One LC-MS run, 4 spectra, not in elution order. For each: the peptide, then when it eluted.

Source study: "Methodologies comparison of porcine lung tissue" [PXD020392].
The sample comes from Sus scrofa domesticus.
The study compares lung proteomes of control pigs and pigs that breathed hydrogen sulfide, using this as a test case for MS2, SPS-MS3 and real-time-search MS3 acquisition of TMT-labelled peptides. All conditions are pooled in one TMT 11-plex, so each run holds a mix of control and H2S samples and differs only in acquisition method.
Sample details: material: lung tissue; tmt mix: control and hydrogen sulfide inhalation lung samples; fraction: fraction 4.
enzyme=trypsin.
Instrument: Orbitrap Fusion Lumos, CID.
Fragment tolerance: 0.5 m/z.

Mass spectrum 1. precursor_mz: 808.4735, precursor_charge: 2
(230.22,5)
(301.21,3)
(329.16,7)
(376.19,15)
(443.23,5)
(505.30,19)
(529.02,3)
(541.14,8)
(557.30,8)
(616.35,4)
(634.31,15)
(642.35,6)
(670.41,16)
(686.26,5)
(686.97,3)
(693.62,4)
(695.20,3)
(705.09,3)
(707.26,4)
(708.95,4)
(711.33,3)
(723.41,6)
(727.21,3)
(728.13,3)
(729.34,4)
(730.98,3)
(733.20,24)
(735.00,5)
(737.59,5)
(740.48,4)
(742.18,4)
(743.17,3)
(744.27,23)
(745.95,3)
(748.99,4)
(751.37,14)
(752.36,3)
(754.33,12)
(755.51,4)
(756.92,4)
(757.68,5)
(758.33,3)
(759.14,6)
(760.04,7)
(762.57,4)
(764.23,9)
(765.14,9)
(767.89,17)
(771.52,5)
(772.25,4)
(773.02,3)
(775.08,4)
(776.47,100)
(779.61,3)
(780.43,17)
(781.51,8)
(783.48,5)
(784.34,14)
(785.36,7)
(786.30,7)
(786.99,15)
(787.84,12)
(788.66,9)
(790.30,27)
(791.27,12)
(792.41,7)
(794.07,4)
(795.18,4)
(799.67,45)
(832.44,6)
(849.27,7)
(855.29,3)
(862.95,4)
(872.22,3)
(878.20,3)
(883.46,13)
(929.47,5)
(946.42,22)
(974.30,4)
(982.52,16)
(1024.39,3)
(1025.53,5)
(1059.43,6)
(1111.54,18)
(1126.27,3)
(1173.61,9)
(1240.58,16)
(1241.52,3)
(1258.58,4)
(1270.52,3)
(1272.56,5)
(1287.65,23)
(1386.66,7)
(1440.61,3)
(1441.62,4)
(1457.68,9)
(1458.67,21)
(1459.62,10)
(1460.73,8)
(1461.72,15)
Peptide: (tmt)-VNNLNVVEEK(tmt) 0.99
Peak labels:
- 376.19: y1+
- 505.30: y2+
- 634.31: y3+
- 832.44: y5+
- 946.42: y6+
- 1173.61: y8+
- 1287.65: y9+
- 329.16: b1+
- 443.23: b2+
- 557.30: b3+
- 670.41: b4+
- 784.34: b5+
- 883.46: b6+
- 982.52: b7+
- 1111.54: b8+
- 1240.58: b9+
- 616.35: y3-H2O+
- 929.47: y6-NH3+
- 301.21: a1+
- 642.35: a4+
- 799.67: precursor-H2O++
- 785.36: b5+ M+1
- 1241.52: b9+ M+1
Retention time: 48.5 min

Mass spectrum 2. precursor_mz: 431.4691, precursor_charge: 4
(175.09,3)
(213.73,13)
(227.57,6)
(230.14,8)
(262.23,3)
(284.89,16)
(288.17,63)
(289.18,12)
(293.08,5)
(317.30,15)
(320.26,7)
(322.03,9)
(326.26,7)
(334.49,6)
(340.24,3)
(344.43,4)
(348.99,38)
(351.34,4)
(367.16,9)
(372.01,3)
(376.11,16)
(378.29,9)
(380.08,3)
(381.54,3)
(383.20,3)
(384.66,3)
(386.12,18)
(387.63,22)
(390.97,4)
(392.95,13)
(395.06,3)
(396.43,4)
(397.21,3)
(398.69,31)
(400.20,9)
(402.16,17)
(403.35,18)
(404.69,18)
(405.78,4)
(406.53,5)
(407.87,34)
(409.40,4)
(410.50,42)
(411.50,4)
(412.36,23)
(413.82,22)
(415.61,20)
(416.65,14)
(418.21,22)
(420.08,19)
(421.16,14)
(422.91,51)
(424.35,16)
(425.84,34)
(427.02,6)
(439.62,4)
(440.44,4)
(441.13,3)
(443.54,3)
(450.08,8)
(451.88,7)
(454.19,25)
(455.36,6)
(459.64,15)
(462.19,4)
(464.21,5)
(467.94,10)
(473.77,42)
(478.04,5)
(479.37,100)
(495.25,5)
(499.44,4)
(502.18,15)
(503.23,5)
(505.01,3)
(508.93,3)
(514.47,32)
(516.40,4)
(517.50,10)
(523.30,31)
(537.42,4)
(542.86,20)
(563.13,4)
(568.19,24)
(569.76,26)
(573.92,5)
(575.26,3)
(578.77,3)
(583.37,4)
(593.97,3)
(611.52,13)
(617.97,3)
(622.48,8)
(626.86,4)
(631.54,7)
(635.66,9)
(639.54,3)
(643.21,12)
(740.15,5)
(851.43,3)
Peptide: (tmt)-SHNQMQEHVDLR 0.99
Peak labels:
- 175.09: y1+
- 288.17: y2+
- 403.35: y3+
- 502.18: y4+
- 514.47: y8++
- 635.66: y10++
- 317.30: b1+
- 454.19: b2+
- 568.19: b3+
- 284.89: b3++
- 348.99: b4++
- 542.86: b7++
- 611.52: b8++
- 407.87: b8+++
- 479.37: b10+++
- 386.12: y3-NH3+ or y9+++
- 455.36: b2+ M+1
- 503.23: y4+ M+1
Retention time: 21.1 min

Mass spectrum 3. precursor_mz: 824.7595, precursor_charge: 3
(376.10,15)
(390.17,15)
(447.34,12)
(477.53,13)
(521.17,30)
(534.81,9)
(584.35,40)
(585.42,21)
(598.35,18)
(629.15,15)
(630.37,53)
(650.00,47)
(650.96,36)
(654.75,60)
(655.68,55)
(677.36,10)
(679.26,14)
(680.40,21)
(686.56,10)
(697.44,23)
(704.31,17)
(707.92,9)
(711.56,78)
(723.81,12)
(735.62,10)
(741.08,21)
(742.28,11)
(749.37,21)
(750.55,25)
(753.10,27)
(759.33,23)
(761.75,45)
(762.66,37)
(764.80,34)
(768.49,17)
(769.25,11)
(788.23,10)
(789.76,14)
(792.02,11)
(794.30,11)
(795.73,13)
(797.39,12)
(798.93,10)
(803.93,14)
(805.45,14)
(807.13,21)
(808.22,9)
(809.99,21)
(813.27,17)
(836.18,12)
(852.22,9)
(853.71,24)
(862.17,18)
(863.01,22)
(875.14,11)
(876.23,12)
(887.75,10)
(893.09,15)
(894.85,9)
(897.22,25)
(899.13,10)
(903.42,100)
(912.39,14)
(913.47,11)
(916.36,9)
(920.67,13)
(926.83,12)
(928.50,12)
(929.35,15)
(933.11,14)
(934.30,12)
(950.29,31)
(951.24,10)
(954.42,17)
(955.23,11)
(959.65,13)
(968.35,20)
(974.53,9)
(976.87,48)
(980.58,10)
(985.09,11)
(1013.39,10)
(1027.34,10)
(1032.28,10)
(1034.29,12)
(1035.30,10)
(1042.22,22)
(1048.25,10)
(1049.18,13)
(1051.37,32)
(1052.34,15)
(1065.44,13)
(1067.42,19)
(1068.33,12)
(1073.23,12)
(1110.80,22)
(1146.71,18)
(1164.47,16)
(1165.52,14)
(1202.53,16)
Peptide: (tmt)-DDAVPNLIQLITNSVEMHAY 0.99
Peak labels:
- 390.17: y3+
- 521.17: y4+
- 650.00: y5+
- 749.37: y6+
- 836.18: y7+
- 950.29: y8+
- 1051.37: y9+
- 1164.47: y10+
- 630.37: b4+
- 954.42: b7+
- 1067.42: b8+
- 654.75: b10++
- 711.56: b11++
- 761.75: b12++
- 976.87: b16++
- 1042.22: b17++
- 1110.80: b18++
- 951.24: y8+ M+1
- 955.23: b7+ M+1
- 1052.34: y9+ M+1
- 1068.33: b8+ M+1
- 1165.52: y10+ M+1
Retention time: 116.2 min

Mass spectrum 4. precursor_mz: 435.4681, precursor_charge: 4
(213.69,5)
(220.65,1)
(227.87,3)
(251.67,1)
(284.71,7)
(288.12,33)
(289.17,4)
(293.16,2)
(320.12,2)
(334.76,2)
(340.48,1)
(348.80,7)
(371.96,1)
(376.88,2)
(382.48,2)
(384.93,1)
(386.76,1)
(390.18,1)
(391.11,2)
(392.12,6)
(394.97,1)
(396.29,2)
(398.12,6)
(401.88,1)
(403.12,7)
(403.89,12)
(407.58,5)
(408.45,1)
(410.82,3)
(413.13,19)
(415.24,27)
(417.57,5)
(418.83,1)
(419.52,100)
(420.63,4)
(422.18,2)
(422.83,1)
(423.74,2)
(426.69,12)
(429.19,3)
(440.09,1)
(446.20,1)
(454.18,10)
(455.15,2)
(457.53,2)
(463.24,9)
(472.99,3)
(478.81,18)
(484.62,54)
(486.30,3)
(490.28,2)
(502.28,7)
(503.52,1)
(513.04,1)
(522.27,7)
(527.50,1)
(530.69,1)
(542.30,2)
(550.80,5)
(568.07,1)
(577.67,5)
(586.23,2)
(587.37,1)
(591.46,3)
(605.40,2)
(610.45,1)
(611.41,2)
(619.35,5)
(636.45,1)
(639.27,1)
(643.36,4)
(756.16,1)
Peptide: (tmt)-SHNQM(ox)QEHVDLR 0.99
Peak labels:
- 288.12: y2+
- 403.12: y3+
- 502.28: y4+
- 586.23: y9++
- 643.36: y10++
- 454.18: b2+
- 486.30: b6++
- 550.80: b7++
- 619.35: b8++
- 484.62: b10+++
- 413.13: b8+++ or b5-H2O++
- 455.15: b2+ M+1
Retention time: 15.9 min